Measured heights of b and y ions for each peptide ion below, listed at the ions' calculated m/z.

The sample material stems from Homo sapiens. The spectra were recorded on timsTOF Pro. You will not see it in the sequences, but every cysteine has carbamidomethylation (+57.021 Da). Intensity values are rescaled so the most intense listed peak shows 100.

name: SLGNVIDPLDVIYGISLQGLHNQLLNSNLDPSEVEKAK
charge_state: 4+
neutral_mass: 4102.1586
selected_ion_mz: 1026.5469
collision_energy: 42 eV
MZ: [372.188, 471.256, 574.356, 584.340, 615.322, 699.367, 715.860, 887.483, 1002.510, 1123.599, 1236.683, 1324.206]
i: [64, 100, 50, 62, 7, 52, 77, 30, 38, 38, 57, 30]
assignment: ["b4", "b5", "y5", "b6", "y11++", "b7", "y13++", "y8", "y9", "b11", "b12", "y24++"]

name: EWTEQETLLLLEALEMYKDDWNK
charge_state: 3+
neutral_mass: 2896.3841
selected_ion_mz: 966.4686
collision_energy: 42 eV
MZ: [316.129, 417.177, 447.235, 546.219, 674.278, 677.289, 771.351, 803.321, 805.384, 827.893, 884.435, 940.977, 968.447, 997.519, 1048.043, 1099.488, 1112.564, 1130.536, 1176.593, 1243.620, 1291.638, 1341.614]
i: [63, 36, 33, 49, 34, 38, 100, 19, 20, 61, 57, 57, 17, 59, 57, 8, 66, 23, 56, 19, 85, 10]
assignment: ["b2", "b3", "y3", "b4", "b5", "y5", "y12++", "b6", "y6", "y13++", "y14++", "y15++", "y7", "y16++", "y17++", "y8", "y18++", "b9", "y19++", "b10", "y21++", "y10"]

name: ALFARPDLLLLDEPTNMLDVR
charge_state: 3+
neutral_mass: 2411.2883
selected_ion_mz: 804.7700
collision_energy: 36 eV
MZ: [274.187, 473.245, 499.295, 502.298, 555.837, 559.335, 612.379, 633.339, 651.822, 669.893, 708.364, 747.382, 771.415, 848.429, 884.499, 945.482, 997.583, 1012.548, 1074.525, 1110.667, 1189.552, 1223.751, 1302.636, 1338.778, 1467.821]
i: [64, 85, 62, 66, 36, 32, 63, 7, 77, 62, 45, 62, 43, 38, 64, 58, 100, 74, 45, 23, 40, 13, 30, 40, 13]
assignment: ["y2", "y8++", "b9++", "y4", "b10++", "b5", "b11++", "y5", "y11++", "b12++", "y12++", "y6", "b7", "y7", "b8", "y8", "b9", "b18++", "y9", "b10", "y10", "b11", "y11", "b12", "b13"]

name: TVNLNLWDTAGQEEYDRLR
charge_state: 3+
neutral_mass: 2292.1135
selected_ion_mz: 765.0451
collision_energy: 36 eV
MZ: [315.166, 426.222, 428.250, 444.304, 655.377, 669.326, 819.879, 876.421, 933.442, 956.484, 989.984, 1047.006]
i: [72, 96, 100, 63, 44, 96, 43, 69, 82, 66, 97, 83]
assignment: ["b3", "y6++", "b4", "y3", "b6", "y11++", "y13++", "y14++", "y15++", "b8", "y16++", "y17++"]

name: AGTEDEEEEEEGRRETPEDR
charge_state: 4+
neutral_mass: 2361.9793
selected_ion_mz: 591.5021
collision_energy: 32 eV
MZ: [290.146, 516.241, 617.289, 687.324, 746.332, 924.380, 1002.922]
i: [40, 61, 45, 39, 100, 66, 73]
assignment: ["y2", "y4", "y5", "y11++", "y6", "b16++", "y16++"]

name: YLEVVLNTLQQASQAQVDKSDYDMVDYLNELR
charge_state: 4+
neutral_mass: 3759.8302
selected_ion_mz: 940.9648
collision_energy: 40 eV
MZ: [288.203, 406.197, 417.246, 505.266, 531.289, 604.334, 644.373, 717.418, 807.436, 831.461, 922.463, 987.959, 1021.531, 1045.593, 1051.989, 1151.536, 1152.572, 1195.052, 1247.627]
i: [100, 9, 25, 96, 81, 71, 99, 75, 64, 55, 76, 97, 54, 78, 57, 82, 40, 54, 79]
assignment: ["y2", "b3", "y3", "b4", "y4", "b5", "y5", "b6", "y6", "b7", "y7", "y16++", "y8", "b9", "y17++", "y19++", "y9", "y20++", "b22++"]

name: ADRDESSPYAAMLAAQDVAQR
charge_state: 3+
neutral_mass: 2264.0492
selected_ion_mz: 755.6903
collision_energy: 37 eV
MZ: [358.688, 374.215, 429.683, 473.283, 486.267, 511.215, 546.733, 582.252, 587.242, 588.310, 647.772, 674.274, 704.314, 716.369, 739.833, 761.306, 787.406, 858.443, 946.428, 971.527, 1021.422, 1092.459, 1102.567, 1163.496, 1244.642, 1294.537, 1478.658]
i: [52, 65, 39, 39, 39, 30, 75, 100, 26, 72, 64, 23, 40, 63, 21, 58, 79, 97, 33, 33, 11, 28, 31, 38, 11, 22, 19]
assignment: ["y6++", "y3", "b8++", "y4", "y9++", "b9++", "b10++", "b11++", "b5", "y5", "b12++", "b6", "b13++", "y6", "b14++", "b7", "y7", "y8", "b18++", "y9", "b9", "b10", "y10", "b11", "y12", "b12", "b14"]

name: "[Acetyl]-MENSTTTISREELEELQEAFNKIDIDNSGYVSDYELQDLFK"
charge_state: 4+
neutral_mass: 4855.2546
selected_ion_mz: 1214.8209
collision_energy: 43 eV
MZ: [294.181, 650.351, 763.435, 832.396, 892.477, 1170.568, 1257.600, 1356.668, 1368.655, 1426.169]
i: [100, 63, 41, 45, 21, 48, 55, 33, 33, 96]
assignment: ["y2", "y5", "y6", "y14++", "y7", "y9", "y10", "y11", "b23++", "b24++"]

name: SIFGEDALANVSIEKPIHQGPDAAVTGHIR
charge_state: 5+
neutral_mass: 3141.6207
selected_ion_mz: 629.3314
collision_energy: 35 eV
MZ: [341.703, 482.283, 583.331, 736.392, 753.437, 784.918, 824.474, 848.966, 904.441, 913.487, 1036.553, 1063.079, 1093.575, 1221.633, 1358.692]
i: [100, 82, 57, 49, 44, 77, 85, 48, 68, 84, 69, 70, 38, 20, 21]
assignment: ["y6++", "y4", "y5", "y14++", "y7", "y15++", "y8", "y16++", "b9", "y17++", "y10", "y20++", "y11", "y12", "y13"]

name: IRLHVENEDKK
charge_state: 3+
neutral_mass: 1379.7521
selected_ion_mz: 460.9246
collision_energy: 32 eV
MZ: [270.192, 383.277, 431.748, 519.277, 520.335, 617.831, 619.404, 633.320, 748.446, 1106.559]
i: [63, 16, 96, 30, 55, 100, 52, 42, 98, 58]
assignment: ["b2", "b3", "b7++", "y4", "b4", "b10++", "b5", "y5", "b6", "b9"]